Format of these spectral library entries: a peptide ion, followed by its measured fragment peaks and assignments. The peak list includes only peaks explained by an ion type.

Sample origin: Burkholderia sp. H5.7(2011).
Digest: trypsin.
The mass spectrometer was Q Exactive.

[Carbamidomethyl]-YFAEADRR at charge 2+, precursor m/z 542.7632
112.088 = 10% [imm R-17]
120.081 = 9% [imm F]
136.076 = 11% [imm Y]
158.092 = 5% [y1-17]
175.119 = 63% [y1]
193.097 = 100% [a1]
313.211 = 7% [y2-18]
314.192 = 6% [y2-17]
331.220 = 41% [y2]
340.166 = 60% [a2]
368.160 = 21% [b2]
432.721 = 9% [y7^2]
439.199 = 10% [b3]
500.261 = 6% [y4-17]
517.283 = 5% [y4]
533.758 = 9% [prec-18^2]
534.247 = 10% [prec-17^2]
629.303 = 6% [y5-17]
699.352 = 10% [y6-18]
700.340 = 29% [y6-17]
717.359 = 9% [y6]
847.414 = 13% [y7-17]
864.429 = 8% [y7]
Assignment confidence: 85%